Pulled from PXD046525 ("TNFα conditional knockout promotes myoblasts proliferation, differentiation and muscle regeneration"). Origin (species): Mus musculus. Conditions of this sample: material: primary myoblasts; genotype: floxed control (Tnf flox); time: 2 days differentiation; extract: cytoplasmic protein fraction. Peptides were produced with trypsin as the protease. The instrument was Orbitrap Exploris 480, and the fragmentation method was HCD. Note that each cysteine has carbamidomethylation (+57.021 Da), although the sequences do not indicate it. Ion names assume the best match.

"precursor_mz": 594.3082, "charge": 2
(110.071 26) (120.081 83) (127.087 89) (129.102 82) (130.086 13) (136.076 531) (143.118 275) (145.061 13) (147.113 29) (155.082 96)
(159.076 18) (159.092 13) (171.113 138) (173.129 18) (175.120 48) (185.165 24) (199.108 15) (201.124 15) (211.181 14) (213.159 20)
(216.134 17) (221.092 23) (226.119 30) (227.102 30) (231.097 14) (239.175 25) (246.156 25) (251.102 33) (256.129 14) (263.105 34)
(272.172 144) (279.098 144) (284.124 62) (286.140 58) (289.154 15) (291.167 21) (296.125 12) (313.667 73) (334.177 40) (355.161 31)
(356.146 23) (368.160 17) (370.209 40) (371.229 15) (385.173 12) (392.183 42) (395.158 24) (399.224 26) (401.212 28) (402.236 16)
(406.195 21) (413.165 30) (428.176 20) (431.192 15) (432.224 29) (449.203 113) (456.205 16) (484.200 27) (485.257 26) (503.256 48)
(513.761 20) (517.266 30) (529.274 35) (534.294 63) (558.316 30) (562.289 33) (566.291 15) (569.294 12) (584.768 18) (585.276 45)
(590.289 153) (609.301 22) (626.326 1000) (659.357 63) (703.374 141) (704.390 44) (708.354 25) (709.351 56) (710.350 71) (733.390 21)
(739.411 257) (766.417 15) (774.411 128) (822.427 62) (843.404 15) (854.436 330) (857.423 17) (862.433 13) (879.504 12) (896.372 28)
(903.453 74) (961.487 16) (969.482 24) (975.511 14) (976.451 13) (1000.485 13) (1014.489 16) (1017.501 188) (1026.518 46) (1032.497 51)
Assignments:
626.33 → y5
136.08 → imm(Y)
854.44 → y7
143.12 → a2
739.41 → y6
1017.50 → y8
272.17 → y2
279.10 → YD internal
171.11 → b2
449.20 → b4
313.67 → y5 2+
534.29 → a5
175.12 → y1
392.18 → LYD internal
370.21 → y6 2+
334.18 → b3
529.27 → y4
562.29 → b5
251.10 → YD-CO internal
355.16 → PQE internal
227.10 → EP internal
226.12 → PQ internal
401.21 → y3
609.30 → y5-NH3
199.11 → EP-CO internal
431.19 → b4-H2O
Putative peptide: GLYDLPQEPR (very strong)
Chemical formula: C53H82N14O17; Theoretical neutral mass: 1186.5982 Da; Precursor mass error: +3.0 ppm; Intensity explained: 59%; Backbone bonds with an ion: 8 of 9; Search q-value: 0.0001; Protein's organism: Mus musculus; Observed mass: 1186.602 Da; Residues the ladder does not order: G1-L2
Likely also present: YGFYTHVFR, 2+, precursor 595.29. Ions: b2 221.09, b3 368.16, y4 558.32, y6 822.43, y8 1026.52